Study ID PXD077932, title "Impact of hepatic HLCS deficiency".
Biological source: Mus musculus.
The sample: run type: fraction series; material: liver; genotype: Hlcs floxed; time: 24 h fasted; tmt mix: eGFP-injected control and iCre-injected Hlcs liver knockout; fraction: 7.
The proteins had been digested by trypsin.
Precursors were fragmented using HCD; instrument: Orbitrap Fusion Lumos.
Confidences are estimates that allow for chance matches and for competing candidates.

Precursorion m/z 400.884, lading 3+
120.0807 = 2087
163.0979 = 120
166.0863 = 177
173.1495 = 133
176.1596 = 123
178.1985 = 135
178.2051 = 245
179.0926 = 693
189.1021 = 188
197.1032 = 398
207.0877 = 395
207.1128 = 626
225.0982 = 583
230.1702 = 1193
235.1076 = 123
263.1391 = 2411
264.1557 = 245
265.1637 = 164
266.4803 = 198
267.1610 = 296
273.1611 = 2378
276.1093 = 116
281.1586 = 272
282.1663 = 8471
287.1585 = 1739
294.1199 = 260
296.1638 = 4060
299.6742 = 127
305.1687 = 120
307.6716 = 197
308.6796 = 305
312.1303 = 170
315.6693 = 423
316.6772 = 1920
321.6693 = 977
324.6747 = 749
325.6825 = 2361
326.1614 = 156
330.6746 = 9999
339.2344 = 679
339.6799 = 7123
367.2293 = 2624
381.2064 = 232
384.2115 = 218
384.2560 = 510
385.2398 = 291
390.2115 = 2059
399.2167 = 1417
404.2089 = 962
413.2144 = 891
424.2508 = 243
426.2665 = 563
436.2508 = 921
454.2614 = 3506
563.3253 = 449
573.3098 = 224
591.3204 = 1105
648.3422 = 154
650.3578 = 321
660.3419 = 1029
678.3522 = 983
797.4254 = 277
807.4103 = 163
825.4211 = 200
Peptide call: [TMT6plex]-HSHSFLPF, 99%
Monoisotopic mass: 1199.6290 Da | Intensity explained: 64% | Measured neutral mass: 1199.630 Da | Order not shown by the fragments: none
Matched peaks:
y(1)	166.0863
y(2)	263.1391
b(1)	367.2293
b(2)	454.2614
b(3)	591.3204
b(3)²⁺	296.1638
b(4)	678.3522
b(4)²⁺	339.6799
b(5)	825.4211
b(5)²⁺	413.2144
b(2)-H2O	436.2508
b(3)-H2O	573.3098
b(3)-H2O²⁺	287.1585
b(4)-H2O	660.3419
b(4)-H2O²⁺	330.6746
b(5)-H2O	807.4103
b(5)-H2O²⁺	404.2089
a(1)	339.2344
a(2)	426.2665
a(3)	563.3253
a(4)	650.3578
a(5)	797.4254
internal-SH-CO	197.1032
internal-SH-H2O	207.0877
internal-SF-CO	207.1128
internal-SH	225.0982
internal-SF	235.1076
internal-SHS-H2O	294.1199
internal-SHS	312.1303
imm(F)	120.0807
whole tag	230.1702